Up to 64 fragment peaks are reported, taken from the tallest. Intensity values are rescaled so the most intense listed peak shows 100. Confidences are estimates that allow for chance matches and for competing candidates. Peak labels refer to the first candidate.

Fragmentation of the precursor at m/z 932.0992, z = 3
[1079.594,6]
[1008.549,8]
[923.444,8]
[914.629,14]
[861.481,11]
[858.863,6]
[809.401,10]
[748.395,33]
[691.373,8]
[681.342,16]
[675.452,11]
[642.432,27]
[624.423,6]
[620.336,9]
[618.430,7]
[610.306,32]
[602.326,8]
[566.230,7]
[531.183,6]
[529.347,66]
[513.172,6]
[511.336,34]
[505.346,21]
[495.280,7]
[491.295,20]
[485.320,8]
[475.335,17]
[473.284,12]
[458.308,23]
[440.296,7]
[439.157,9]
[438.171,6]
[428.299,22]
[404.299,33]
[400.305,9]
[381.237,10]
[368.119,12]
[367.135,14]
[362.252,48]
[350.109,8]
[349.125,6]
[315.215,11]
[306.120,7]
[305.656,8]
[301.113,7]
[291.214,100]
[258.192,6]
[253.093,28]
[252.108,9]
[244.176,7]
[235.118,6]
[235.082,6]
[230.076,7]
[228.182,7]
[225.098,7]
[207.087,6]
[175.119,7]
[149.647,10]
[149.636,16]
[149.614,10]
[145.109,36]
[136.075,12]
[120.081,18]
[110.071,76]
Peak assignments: 110.071 = H immonium | 120.081 = F immonium | 136.075 = Y immonium | 145.109 = tag ion | 225.098 = DH-CO internal | 230.076 = ND internal | 244.176 = b1 | 252.108 = HN internal | 253.093 = DH internal | 291.214 = y1 | 301.113 = NDA internal | 305.656 = b4 2+ | 362.252 = y2 | 367.135 = HND internal | 368.119 = DHD internal | 381.237 = b2 | 438.171 = HNDA internal | 439.157 = DHDA internal | 473.284 = y3-H2O | 491.295 = y3 | 495.280 = b3 | 531.183 = DYDH internal | 602.326 = y4-H2O | 610.306 = b4 | 620.336 = y4 | 681.342 = b5 | 691.373 = y5 | 748.395 = y6 | 809.401 = b6 | 861.481 = y7 | 923.444 = b7 | 1008.549 = y8 | 1079.594 = y9
Putative IDs:
#1 [+144.1021]-VHNDAQNFDYDHDAFLGAEEAK[+144.1021] | firm, 99%
PTMs: an iTRAQ 4-plex tag on the N-terminus and an iTRAQ 4-plex tag on K22 | Formula: C117[13C]6H176N32[15N]2O41 | Monoisotopic mass: 2793.2874 Da | Error: -4.2 ppm | Share of listed intensity explained: 59% | Backbone bonds with an ion: 16 of 21 | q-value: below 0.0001 | From protein: Calumenin (Calu, O35887) | Position in protein: 38-59 | Protein's organism: Mus musculus | Measured neutral mass: 2793.276 Da | Order taken from the database: F8-D13

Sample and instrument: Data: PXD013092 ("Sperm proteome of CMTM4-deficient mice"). Species sampled: Mus musculus. The digesting enzyme was trypsin. Spectrometer: Q Exactive.